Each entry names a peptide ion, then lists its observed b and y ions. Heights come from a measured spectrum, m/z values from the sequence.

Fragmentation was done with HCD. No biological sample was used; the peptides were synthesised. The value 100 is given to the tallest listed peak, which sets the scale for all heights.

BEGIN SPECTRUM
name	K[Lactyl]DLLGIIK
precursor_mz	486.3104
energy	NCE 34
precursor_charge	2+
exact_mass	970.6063
147.113 96.1 [y1]
260.197 94.8 [y2]
272.197 85.9 [y5++]
316.150 99.7 [b2]
373.281 13.7 [y3]
429.234 88.9 [b3]
430.302 79.6 [y4]
542.318 7.2 [b4]
543.386 54.9 [y5]
599.340 34.5 [b5]
656.471 87.6 [y6]
712.424 14.2 [b6]
771.497 100.0 [y7]
END SPECTRUM

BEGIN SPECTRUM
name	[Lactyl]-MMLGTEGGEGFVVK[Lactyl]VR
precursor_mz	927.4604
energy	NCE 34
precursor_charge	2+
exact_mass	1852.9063
175.119 38.0 [y1]
274.187 10.3 [y2]
474.303 30.7 [y3]
573.372 20.5 [y4]
672.440 11.2 [y5]
819.509 7.5 [y6]
876.530 35.6 [y7]
1005.573 10.3 [y8]
1062.594 29.9 [y9]
1119.616 100.0 [y10]
1248.658 47.2 [y11]
1349.706 21.0 [y12]
1406.727 71.7 [y13]
1519.812 13.9 [y14]
END SPECTRUM

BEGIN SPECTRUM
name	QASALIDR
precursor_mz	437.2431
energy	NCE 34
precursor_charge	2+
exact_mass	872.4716
175.119 100.0 [y1]
200.103 5.4 [b2]
287.135 2.3 [b3]
290.146 16.1 [y2]
373.214 3.0 [y7++]
403.230 37.5 [y3]
516.314 39.7 [y4]
584.340 61.6 [b6]
587.351 18.0 [y5]
674.383 51.9 [y6]
745.420 13.4 [y7]
END SPECTRUM

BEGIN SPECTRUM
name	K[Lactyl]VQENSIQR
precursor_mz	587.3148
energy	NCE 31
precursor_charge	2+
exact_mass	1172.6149
175.119 38.1 [y1]
252.150 2.3 [y4++]
300.192 28.2 [b2]
303.178 13.6 [y2]
309.172 0.5 [y5++]
379.688 0.9 [b6++]
416.262 9.4 [y3]
428.250 10.3 [b3]
436.230 0.4 [b7++]
437.723 0.9 [y7++]
503.294 7.7 [y4]
557.293 3.8 [b4]
617.337 23.1 [y5]
671.336 0.1 [b5]
746.379 29.0 [y6]
758.368 0.6 [b6]
874.438 100.0 [y7]
973.506 19.0 [y8]
END SPECTRUM

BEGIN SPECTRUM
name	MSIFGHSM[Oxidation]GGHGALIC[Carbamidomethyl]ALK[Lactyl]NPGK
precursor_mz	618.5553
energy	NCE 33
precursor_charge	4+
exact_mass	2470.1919
147.113 48.7 [y1]
204.134 42.4 [y2]
219.080 24.7 [b2]
301.187 100.0 [y3]
364.719 10.4 [y6++]
415.230 35.6 [y4]
429.518 13.6 [b13+++]
579.745 11.4 [b11++]
608.255 18.3 [b12++]
615.346 50.7 [y5]
643.774 57.5 [b13++]
700.316 53.8 [b14++]
728.430 37.3 [y6]
756.858 28.2 [b15++]
799.467 32.8 [y7]
899.951 21.3 [y17++]
END SPECTRUM

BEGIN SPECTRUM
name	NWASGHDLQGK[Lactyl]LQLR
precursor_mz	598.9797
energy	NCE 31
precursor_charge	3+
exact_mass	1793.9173
175.119 46.6 [y1]
208.634 1.0 [y3++]
265.176 1.7 [y4++]
288.203 33.1 [y2]
301.130 36.4 [b2]
327.143 0.9 [b6++]
365.235 6.2 [y5++]
372.167 15.3 [b3]
393.745 4.1 [y6++]
416.262 43.1 [y3]
441.199 7.6 [b8++]
457.775 0.2 [y7++]
459.199 1.3 [b4]
514.317 1.5 [y8++]
529.346 49.0 [y4]
633.797 3.3 [b11++]
640.359 28.3 [y10++]
668.870 20.3 [y11++]
712.386 33.4 [y12++]
729.462 21.6 [y5]
747.905 97.5 [y13++]
754.368 0.2 [b13++]
768.306 2.9 [b7]
786.483 100.0 [y6]
840.944 7.4 [y14++]
881.390 12.8 [b8]
914.542 52.9 [y7]
1009.449 0.8 [b9]
1027.626 25.4 [y8]
1066.470 0.6 [b10]
1142.653 38.9 [y9]
1279.712 1.8 [y10]
1336.733 0.5 [y11]
1379.670 0.3 [b12]
END SPECTRUM

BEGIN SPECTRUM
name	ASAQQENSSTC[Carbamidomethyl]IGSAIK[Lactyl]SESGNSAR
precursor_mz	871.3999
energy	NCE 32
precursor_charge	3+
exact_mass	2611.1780
159.076 5.0 [b2]
175.119 34.2 [y1]
230.114 1.9 [b3]
246.156 5.8 [y2]
333.188 9.0 [y3]
358.172 11.3 [b4]
404.183 2.4 [y8++]
447.231 6.9 [y4]
486.231 11.4 [b5]
504.241 28.1 [y9++]
504.252 28.1 [y5]
560.783 5.2 [y10++]
591.284 49.0 [y6]
596.302 5.4 [y11++]
615.273 3.5 [b6]
720.327 43.9 [y7]
724.871 1.5 [y14++]
729.316 5.5 [b7]
807.359 100.0 [y8]
816.348 5.4 [b8]
903.380 7.2 [b9]
946.936 2.8 [b18++]
1004.428 5.0 [b10]
1007.475 54.8 [y9]
1120.559 29.4 [y10]
1191.596 6.4 [y11]
1192.043 2.4 [y22++]
1278.628 1.4 [y12]
1334.564 1.6 [b13]
1335.650 12.3 [y13]
1448.734 1.5 [y14]
END SPECTRUM

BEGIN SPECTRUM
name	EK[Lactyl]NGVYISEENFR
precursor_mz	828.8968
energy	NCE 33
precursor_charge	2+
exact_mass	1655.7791
175.119 7.6 [y1]
322.187 3.2 [y2]
330.166 15.3 [b2]
436.230 7.0 [y3]
444.209 4.2 [b3]
501.230 5.0 [b4]
565.273 12.7 [y4]
600.299 1.6 [b5]
694.315 7.1 [y5]
781.348 52.8 [y6]
894.432 39.1 [y7]
1057.495 100.0 [y8]
1156.563 11.4 [y9]
1213.585 26.1 [y10]
1327.628 42.9 [y11]
END SPECTRUM

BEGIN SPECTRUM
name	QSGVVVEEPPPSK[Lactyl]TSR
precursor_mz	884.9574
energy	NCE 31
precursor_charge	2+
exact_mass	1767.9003
175.119 16.5 [y1]
216.098 10.6 [b2]
262.151 3.2 [y2]
273.119 7.4 [b3]
363.199 1.7 [y3]
372.188 13.2 [b4]
471.256 7.5 [b5]
570.325 3.8 [b6]
600.299 28.2 [y10++]
699.367 4.5 [b7]
747.400 5.4 [y6]
828.410 9.4 [b8]
844.452 8.2 [y7]
925.463 1.7 [b9]
941.505 100.0 [y8]
1070.548 12.0 [y9]
1199.590 28.0 [y10]
1298.659 19.8 [y11]
1397.727 14.8 [y12]
1553.817 1.1 [y14]
END SPECTRUM

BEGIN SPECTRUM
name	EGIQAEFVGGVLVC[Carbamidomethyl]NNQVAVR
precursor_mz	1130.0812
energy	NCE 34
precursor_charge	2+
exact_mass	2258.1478
175.119 26.6 [y1]
187.071 9.9 [b2]
274.187 5.2 [y2]
300.155 5.8 [b3]
345.224 11.1 [y3]
428.214 5.9 [b4]
444.293 5.2 [y4]
499.251 9.7 [b5]
572.352 3.6 [y5]
628.294 6.5 [b6]
686.394 6.4 [y6]
775.362 6.5 [b7]
800.437 6.0 [y7]
960.468 37.9 [y8]
1059.536 28.0 [y9]
1087.542 2.6 [b11]
1172.620 42.6 [y10]
1271.689 10.7 [y11]
1328.710 25.9 [y12]
1385.732 100.0 [y13]
1484.800 35.9 [y14]
1631.869 26.8 [y15]
1760.911 10.0 [y16]
1831.948 6.7 [y17]
END SPECTRUM

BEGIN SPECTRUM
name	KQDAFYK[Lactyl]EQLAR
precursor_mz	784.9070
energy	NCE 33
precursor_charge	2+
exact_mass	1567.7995
175.119 100.0 [y1]
246.156 17.7 [y2]
257.161 19.2 [b2]
359.240 17.7 [y3]
372.188 15.8 [b3]
487.299 27.5 [y4]
616.341 18.1 [y5]
720.859 53.9 [y11++]
816.457 37.9 [y6]
979.521 43.8 [y7]
1197.626 18.2 [y9]
1312.653 23.1 [y10]
END SPECTRUM

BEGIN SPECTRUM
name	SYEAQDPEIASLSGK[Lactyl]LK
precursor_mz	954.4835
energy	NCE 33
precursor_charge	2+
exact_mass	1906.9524
147.113 37.1 [y1]
251.103 100.0 [b2]
260.197 23.4 [y2]
380.145 69.8 [b3]
451.182 22.9 [b4]
460.313 10.9 [y3]
517.334 18.6 [y4]
604.366 38.1 [y5]
694.268 7.3 [b6]
717.451 14.7 [y6]
804.483 32.1 [y7]
875.520 30.6 [y8]
988.604 10.2 [y9]
1214.699 40.8 [y11]
END SPECTRUM

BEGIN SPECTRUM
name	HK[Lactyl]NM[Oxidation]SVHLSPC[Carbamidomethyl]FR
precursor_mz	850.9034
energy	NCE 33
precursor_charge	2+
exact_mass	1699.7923
175.119 26.5 [y1]
338.182 100.0 [b2]
452.225 13.1 [b3]
785.361 11.2 [b6]
922.420 17.7 [b7]
END SPECTRUM